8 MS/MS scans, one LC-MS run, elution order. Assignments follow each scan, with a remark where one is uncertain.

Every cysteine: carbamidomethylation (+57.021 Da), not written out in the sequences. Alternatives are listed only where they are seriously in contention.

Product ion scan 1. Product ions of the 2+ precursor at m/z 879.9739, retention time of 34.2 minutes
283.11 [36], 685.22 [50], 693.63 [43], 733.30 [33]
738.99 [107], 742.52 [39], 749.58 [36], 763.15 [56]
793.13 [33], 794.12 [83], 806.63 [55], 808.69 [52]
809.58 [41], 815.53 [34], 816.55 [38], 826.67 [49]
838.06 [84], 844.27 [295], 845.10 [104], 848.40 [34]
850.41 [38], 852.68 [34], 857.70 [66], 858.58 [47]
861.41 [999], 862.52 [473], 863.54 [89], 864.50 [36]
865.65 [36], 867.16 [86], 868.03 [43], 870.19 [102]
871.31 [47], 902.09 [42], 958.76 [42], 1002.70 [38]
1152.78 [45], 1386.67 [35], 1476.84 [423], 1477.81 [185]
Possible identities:
- (+26)-KQPVQSNTTNFDILK | 0.75
- none of these | 0.25
Interpreted peaks:
ion	m/z
y6	749.58
y7	850.41
y10	1152.78
y13	1476.84
y13(2+)	738.99
b7	808.69
b12	1386.67
y14-18(2+)	794.12
y13 iso1	1477.81

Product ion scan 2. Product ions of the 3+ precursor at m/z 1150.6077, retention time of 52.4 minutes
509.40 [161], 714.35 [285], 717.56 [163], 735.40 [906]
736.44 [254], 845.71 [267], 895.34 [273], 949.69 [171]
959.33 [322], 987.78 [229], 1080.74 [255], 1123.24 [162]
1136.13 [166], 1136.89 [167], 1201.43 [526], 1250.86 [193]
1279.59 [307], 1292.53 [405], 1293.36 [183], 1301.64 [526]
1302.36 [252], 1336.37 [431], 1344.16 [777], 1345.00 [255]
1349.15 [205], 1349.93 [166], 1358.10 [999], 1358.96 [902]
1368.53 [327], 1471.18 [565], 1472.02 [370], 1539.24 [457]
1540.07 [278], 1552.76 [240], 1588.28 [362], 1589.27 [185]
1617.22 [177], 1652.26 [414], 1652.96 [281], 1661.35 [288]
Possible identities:
- RTDVLESRIYN(deam)IASAVQGGQIEVTIPEYAGAK | 0.35
- RTDVLESRIYNIASAVQ(deam)GGQIEVTIPEYAGAK | 0.30
- RTDVLESRIYNIASAVQGGQ(deam)IEVTIPEYAGAK | 0.15
- none of these | 0.20
Organism: Bacillus subtilis
Interpreted peaks, taking the likeliest candidate:
ion	m/z
y5	509.40
y7	735.40
y9	949.69
y26(2+)	1368.53
y29(2+)	1539.24
b6	714.35
b16(2+)	895.34
b20(2+)	1080.74
b21(2+)	1136.89
b22(2+)	1201.43
b24(2+)	1301.64
b25(2+)	1358.10
b27(2+)	1471.18
b28(2+)	1552.76
b29(2+)	1588.28
b30(2+)	1617.22
b31(2+)	1652.26
b25-18(2+)	1349.15
y19(2+) or b17(2+)	959.33
y28-18(3+) or b18(2+)	987.78
y7 iso1	736.44

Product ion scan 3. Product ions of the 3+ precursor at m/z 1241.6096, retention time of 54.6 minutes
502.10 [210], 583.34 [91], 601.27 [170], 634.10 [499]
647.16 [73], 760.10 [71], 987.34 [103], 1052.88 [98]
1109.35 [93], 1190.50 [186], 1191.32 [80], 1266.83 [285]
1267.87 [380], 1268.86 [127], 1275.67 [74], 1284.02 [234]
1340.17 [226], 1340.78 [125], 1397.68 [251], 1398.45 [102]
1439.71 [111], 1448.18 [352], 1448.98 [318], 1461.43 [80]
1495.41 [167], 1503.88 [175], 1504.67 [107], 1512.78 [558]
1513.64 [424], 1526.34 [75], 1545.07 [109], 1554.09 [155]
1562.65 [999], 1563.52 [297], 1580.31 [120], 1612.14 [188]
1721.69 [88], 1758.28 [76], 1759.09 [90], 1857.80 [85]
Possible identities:
- (+26)-EGCEVVETDLGEYILQIDDHDPPSHIVAPALHK | 0.35
- none of these | 0.65
Interpreted peaks:
ion	m/z
y12	1266.83
y12(2+)	634.10
y14(2+)	760.10
y21(2+)	1190.50
y24(2+)	1340.17
y25(2+)	1397.68
y26(2+)	1448.18
b4	502.10
b5	601.27
b5-18	583.34

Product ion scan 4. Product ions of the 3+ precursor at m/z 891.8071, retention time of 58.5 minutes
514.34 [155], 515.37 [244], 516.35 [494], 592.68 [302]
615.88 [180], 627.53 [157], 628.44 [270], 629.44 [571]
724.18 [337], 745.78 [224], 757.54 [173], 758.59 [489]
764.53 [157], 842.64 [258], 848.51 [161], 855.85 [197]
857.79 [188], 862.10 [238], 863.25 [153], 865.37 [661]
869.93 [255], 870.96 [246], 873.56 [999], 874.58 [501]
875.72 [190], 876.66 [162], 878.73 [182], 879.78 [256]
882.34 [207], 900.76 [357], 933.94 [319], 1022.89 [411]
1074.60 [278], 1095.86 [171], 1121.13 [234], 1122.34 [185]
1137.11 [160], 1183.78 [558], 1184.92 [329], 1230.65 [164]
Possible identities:
- ALNGM(ox)DSLLSIVQMPGGVPVATTSIGK picked at isotope +1 | 0.50
- ALNGMDSLLSIVQM(ox)PGGVPVATTSIGK picked at isotope +1 | 0.05
- none of these | 0.45
Interpreted peaks, taking the likeliest candidate:
ion	m/z
y9	873.56
y11(2+)	515.37
y13	1183.78
y13(2+)	592.68
b12	1230.65
b14(2+)	745.78
b18(2+)	900.76
y9 iso1	874.58
y13 iso1	1184.92

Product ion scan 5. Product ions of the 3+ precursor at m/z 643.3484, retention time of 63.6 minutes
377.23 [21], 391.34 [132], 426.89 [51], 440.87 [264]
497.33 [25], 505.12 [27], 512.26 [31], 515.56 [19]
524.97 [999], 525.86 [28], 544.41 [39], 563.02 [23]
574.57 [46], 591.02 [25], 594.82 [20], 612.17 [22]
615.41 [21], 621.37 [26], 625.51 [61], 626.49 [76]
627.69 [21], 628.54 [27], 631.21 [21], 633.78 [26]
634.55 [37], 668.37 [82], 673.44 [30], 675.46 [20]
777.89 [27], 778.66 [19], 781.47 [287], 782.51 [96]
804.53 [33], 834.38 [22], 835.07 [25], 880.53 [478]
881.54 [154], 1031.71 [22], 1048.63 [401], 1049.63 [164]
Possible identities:
- (+26)-ELRDQLVPFMEGLLNK | 0.75
- none of these | 0.25
Interpreted peaks:
ion	m/z
y5	544.41
y6	673.44
y7	804.53
y9	1048.63
y9(2+)	524.97
y10(2+)	574.57
b5	668.37
b6	781.47
b6(2+)	391.34
b7	880.53
b7(2+)	440.87
b9(2+)	563.02
b10(2+)	628.54
b13(2+)	777.89
b6 iso1	782.51
b7 iso1	881.54
y9 iso1	1049.63

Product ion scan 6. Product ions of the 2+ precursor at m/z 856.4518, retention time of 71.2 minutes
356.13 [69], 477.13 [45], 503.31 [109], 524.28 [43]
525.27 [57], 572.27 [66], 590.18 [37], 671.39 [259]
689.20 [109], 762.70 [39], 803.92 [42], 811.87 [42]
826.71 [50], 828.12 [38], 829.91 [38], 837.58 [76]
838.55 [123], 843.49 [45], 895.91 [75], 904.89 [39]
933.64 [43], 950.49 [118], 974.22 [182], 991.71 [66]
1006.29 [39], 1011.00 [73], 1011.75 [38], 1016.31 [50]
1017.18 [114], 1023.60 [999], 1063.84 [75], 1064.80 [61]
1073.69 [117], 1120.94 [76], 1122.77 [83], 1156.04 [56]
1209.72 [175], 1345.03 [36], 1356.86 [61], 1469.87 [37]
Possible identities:
- (+26)-SELFSVPYFIENLK | 0.35
- none of these | 0.65
Interpreted peaks:
ion	m/z
y8	1023.60
y9	1122.77
y11	1356.86
y12	1469.87
b3	356.13
b5-18	572.27
b6-18	671.39
b4 or y4	503.31
y10 or b10	1209.72

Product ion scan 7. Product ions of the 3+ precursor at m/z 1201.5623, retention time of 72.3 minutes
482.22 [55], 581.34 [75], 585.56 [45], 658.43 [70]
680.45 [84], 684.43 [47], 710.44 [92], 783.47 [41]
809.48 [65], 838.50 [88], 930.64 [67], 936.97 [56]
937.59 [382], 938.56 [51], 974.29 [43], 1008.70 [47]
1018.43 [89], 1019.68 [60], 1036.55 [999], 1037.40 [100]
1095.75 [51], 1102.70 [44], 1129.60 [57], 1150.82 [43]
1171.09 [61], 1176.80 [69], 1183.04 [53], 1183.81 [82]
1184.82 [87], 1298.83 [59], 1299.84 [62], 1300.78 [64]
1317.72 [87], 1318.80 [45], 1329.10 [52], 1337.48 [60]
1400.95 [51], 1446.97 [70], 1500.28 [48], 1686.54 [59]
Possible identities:
- (fo)-MSDLLQDVNQQLDQTANTLESTDQDIANQIRG | 0.30
- none of these | 0.70
Interpreted peaks:
ion	m/z
y6	658.43
y10	1129.60
y12	1317.72
y13	1446.97
y18(2+)	974.29
y20(2+)	1095.75
y24(2+)	1337.48
b8	930.64
b30(2+)	1686.54
y12-18	1299.84
y12 iso1	1318.80

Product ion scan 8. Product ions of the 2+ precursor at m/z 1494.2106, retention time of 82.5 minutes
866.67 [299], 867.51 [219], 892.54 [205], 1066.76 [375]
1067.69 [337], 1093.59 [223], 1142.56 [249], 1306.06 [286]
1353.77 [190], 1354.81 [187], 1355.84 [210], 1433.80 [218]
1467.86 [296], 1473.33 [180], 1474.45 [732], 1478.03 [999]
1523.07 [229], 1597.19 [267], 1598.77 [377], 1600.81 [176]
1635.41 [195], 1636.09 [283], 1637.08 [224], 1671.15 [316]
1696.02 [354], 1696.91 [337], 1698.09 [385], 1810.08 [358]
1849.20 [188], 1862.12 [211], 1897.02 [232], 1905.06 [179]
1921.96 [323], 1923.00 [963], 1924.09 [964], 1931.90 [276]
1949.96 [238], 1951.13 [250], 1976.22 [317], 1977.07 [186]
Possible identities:
- (+26)-FNFSDDSAETNVNEVLITVYDALQEK | 0.40
- none of these | 0.60
Interpreted peaks:
ion	m/z
y7	866.67
y9	1066.76
b12	1353.77
b13	1467.86
b15	1696.02
b17	1921.96
b8-18	892.54
b17-17	1905.06
b12 iso1	1354.81
b15 iso1	1696.91

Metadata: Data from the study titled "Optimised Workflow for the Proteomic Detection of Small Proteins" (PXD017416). The sample was prepared from Bacillus subtilis subsp. subtilis str. 168. Sample conditions: strain: 168 trp+; material: cells (intracellular proteins); extract: Lys-C digest; method: LTQ Orbitrap Elite, CID. Fragmentation technique: CID. MS2 resolution: low (0.5 m/z tolerance).